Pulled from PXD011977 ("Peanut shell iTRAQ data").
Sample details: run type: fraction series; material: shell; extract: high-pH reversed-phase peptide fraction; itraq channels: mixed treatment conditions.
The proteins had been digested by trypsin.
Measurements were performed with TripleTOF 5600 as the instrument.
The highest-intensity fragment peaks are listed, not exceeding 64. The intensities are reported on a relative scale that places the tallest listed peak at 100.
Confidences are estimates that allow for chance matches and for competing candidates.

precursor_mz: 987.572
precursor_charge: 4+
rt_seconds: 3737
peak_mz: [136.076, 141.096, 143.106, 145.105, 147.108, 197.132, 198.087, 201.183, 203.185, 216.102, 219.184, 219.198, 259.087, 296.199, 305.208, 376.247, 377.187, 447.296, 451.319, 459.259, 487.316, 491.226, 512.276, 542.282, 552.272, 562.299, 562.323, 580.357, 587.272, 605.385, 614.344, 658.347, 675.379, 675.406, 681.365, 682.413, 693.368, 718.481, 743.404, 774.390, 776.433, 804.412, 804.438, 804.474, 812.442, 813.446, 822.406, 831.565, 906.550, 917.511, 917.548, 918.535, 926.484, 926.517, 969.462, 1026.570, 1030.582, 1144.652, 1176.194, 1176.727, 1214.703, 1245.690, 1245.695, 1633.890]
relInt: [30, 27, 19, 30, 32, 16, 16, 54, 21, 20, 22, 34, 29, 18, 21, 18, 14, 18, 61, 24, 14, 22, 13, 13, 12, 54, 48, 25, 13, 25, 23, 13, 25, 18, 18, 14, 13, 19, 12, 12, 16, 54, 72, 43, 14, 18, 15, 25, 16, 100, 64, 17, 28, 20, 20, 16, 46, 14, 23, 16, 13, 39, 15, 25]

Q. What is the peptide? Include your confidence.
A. [+304.2054]-AADIEIINTFQLLTAK[+304.2054]PVVYLVNMTEK[+304.2054]
ID confidence: 99%
Could also be: nothing close

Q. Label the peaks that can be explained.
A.
451.32	y1
580.36	y2
812.44	y4
926.48	y5
376.25	b1
562.32	b3
675.41	b4
804.44	b5
917.51	b6
1144.65	b8
1245.70	b9
1633.89	b12
1176.19	b16++
459.26	internal PVVY
491.23	internal NTFQ
136.08	Y immonium

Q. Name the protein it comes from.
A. Obg-like ATPase 1 (Ahy_B04g069871, A0A444ZDX5), residues 208 to 234.

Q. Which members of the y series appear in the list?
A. y1, y2, y4 and y5.

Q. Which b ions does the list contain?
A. b1, b3, b4, b5, b6, b8, b9, b12 and b16.

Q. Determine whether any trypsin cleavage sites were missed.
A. No missed cleavages.